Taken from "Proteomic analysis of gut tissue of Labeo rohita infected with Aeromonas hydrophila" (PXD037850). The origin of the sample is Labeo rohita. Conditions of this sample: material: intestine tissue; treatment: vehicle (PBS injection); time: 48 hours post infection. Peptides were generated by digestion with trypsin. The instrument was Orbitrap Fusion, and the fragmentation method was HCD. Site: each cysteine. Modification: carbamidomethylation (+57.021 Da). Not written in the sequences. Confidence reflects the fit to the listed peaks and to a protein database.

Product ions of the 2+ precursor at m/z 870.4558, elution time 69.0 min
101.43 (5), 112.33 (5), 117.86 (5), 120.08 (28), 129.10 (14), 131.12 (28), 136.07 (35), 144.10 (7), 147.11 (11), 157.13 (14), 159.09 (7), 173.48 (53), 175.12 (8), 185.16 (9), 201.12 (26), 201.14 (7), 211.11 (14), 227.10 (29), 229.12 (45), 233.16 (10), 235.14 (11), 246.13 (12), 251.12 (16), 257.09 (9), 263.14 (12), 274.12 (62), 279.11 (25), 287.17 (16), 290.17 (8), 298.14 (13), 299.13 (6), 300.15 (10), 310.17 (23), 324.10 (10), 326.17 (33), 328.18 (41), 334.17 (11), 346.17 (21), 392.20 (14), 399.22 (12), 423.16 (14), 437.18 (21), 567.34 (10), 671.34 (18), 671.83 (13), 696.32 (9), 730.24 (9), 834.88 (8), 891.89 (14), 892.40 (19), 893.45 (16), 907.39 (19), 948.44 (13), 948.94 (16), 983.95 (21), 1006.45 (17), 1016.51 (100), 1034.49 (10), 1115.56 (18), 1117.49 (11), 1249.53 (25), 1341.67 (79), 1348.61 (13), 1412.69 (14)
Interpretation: EVVAPEVPAADLTVSDK
Certainty: 0.90
Other contenders: none
Modifications: none
Error: -1.1 ppm
Cleavages seen: 5 of 16
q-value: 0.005
Residues the ladder does not order: E1-V2, P5-V7, P8-D16
Peak annotations: 129.10 y1-H2O+ | 147.11 y1+ | 201.12 a2+ | 211.11 b2-H2O+ | 229.12 b2+ | 298.14 int. APE | 300.15 int. ADL | 310.17 b3-H2O+ | 326.17 int. PEV | 328.18 b3+ | 399.22 b4+ | 671.34 y13++ | 1016.51 y10+ | 1341.67 y13+